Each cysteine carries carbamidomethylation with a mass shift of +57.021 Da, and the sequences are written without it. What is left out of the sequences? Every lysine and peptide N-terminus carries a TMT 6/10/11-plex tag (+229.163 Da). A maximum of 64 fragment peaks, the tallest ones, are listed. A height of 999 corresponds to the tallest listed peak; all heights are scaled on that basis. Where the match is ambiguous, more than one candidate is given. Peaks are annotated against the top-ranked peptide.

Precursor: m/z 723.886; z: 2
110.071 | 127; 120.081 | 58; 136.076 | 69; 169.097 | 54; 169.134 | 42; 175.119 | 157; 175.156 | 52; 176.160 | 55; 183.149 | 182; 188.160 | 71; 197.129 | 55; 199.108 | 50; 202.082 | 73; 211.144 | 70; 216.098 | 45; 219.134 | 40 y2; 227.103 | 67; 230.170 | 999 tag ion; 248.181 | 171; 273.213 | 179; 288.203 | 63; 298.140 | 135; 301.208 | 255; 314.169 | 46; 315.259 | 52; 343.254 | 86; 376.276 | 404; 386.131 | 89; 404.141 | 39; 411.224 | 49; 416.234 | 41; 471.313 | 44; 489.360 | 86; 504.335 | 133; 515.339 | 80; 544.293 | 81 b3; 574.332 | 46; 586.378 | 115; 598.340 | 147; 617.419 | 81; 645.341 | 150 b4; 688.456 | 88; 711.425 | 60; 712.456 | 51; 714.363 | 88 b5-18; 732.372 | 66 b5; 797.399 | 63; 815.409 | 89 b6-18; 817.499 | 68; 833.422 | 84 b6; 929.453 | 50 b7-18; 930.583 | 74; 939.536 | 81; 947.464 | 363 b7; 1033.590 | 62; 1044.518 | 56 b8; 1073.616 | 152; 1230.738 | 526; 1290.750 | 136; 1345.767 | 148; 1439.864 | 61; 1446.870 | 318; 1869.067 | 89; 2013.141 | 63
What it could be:
#1 GQETSTNPIASI: 90%
Mods: only the fixed ones | Formula: C58[13C]4H104N15[15N]O23 | Bonds covered: 7 of 11 | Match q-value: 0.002 | Source protein: Isocitrate dehydrogenase [NADP] cytoplasmic (IDH1, O75874) | Taxon: Homo sapiens | Precursor neutral mass: 1445.757 Da | Order not shown by the fragments: G1-E3, I9-A10, S11-I12

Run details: Sample species: Homo sapiens. The sample: material: esophageal biopsy; multiplexed: Barrett's esophagus, paired adjacent normal and non-Barrett's control biopsies. The digestion used trypsin. Measurements were performed with Q Exactive HF-X as the instrument. Processing: isotope clusters collapsed and converted to charge 1; other peaks left as measured.